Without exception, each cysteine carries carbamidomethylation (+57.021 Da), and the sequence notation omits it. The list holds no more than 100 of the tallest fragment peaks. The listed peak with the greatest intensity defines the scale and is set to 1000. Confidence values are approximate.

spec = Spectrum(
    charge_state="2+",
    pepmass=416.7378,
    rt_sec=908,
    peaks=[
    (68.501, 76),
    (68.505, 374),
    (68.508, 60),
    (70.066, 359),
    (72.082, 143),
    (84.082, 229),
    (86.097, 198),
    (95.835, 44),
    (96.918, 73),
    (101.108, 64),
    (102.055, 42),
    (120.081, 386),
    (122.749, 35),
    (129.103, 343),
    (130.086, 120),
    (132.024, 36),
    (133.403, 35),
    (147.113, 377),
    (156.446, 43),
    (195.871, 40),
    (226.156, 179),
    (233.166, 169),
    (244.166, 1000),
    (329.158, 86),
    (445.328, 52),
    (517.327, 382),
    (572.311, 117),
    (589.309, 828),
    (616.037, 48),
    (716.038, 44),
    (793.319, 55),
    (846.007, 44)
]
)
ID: FLGRDPK [85%]
Elemental formula: C38H61N11O10
Theoretical neutral mass: 831.4603 Da
Precursor mass error: +0.9 ppm
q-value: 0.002
From protein: Thimet oligopeptidase (THOP1, P52888)
Residues: 661-667
Peaks accounted for: 70.066 -> immonium P, 84.082 -> immonium K-NH3, 86.097 -> immonium L/I, 101.108 -> immonium K, 120.081 -> immonium F, 129.103 -> y1-H2O+, 130.086 -> y1-NH3+, 147.113 -> y1+, 226.156 -> y2-H2O+, 233.166 -> a2+, 244.166 -> y2+, 329.158 -> internal GRD, 572.311 -> y5+, 589.309 -> b5+

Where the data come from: Sample origin: Homo sapiens. Recorded for this sample: strain: HEK293; material: cultured cells; genotype: expressing SELENON R189* nonsense variant (FLAG-tagged); treatment: sodium selenite; dose: 1 µM; extract: FLAG immunoprecipitation, gel-separated. Protein cleavage by trypsin. Instrument = Q Exactive; fragmentation = HCD.